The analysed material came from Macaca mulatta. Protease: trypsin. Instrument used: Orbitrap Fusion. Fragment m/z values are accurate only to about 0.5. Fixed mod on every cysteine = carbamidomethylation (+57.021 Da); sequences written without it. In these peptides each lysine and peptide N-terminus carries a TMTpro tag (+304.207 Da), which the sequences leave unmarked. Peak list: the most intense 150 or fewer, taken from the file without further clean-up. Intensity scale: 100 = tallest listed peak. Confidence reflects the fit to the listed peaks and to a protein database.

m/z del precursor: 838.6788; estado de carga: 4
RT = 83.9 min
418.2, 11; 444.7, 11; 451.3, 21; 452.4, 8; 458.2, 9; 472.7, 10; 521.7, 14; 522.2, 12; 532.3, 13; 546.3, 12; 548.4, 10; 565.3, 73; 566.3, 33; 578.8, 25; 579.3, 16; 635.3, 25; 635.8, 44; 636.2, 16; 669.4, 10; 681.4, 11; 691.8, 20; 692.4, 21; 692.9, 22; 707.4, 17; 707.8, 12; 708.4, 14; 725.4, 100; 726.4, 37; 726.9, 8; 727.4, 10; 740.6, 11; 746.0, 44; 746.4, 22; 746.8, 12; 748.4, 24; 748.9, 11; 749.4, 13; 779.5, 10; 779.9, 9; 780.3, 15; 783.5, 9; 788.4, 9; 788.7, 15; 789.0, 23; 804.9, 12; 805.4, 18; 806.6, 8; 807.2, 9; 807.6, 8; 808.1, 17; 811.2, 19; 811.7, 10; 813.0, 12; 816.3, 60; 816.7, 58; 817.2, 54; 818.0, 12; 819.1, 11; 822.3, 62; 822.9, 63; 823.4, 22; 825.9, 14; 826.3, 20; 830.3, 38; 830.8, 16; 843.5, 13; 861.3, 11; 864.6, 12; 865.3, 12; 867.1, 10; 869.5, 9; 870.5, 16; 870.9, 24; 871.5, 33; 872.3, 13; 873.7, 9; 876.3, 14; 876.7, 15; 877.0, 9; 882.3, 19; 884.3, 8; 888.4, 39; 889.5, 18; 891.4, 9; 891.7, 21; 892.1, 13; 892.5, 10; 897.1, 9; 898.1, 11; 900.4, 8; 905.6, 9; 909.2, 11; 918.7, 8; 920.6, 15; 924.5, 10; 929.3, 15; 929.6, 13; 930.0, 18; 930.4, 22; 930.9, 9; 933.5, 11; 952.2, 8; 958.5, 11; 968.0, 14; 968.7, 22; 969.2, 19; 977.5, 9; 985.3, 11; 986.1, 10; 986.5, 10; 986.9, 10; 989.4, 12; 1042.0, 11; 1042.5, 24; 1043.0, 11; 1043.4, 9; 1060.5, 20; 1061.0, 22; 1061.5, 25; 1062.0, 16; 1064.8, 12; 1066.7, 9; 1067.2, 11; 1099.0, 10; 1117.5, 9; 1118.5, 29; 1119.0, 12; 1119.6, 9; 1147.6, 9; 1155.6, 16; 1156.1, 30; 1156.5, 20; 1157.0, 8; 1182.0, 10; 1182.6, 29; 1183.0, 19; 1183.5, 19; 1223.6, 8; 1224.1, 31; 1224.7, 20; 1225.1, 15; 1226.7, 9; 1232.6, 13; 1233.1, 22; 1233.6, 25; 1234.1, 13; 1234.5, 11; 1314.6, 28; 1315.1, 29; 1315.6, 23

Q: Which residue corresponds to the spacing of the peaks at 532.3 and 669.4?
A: The gap comes to 137.1. The residue that fits is histidine (H), residue mass 137.1.

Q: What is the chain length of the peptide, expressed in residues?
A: The peptide is 23 residues long.

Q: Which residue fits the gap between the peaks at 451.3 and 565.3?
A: Gap of 114.0 observed, consistent with residue mass 114.0 for asparagine (N).

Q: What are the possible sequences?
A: NLHNCVNIILLADHGMDQTYCNK (high, 99%)

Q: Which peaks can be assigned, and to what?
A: 451.3 (y1 +K); 565.3 (y2 +N); 725.4 (y3 +C); 888.4 (y4 +Y); 989.4 (y5 +T); 1117.5 (y6 +Q); 1042.0 (y15²⁺); 1156.1 (y17²⁺ +NI); 532.3 (b2 +NL); 669.4 (b3 +H); 783.5 (b4 +N); 1042.5 (b6 +CV); 1156.5 (b7 +N); 635.8 (b8²⁺ +I); 898.1 (b13²⁺); 746.0 (b17³⁺); 822.3 (b19³⁺ +QT); 1223.6 (b19-H2O²⁺); 1232.6 (y7 or b19²⁺); 452.4 (y1 isotope); 566.3 (y2 isotope); 726.4 (y3 isotope); 889.5 (y4 isotope)

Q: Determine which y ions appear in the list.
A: y1, y2, y3, y4, y5, y6, y15 and y17.

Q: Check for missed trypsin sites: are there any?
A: Zero missed sites.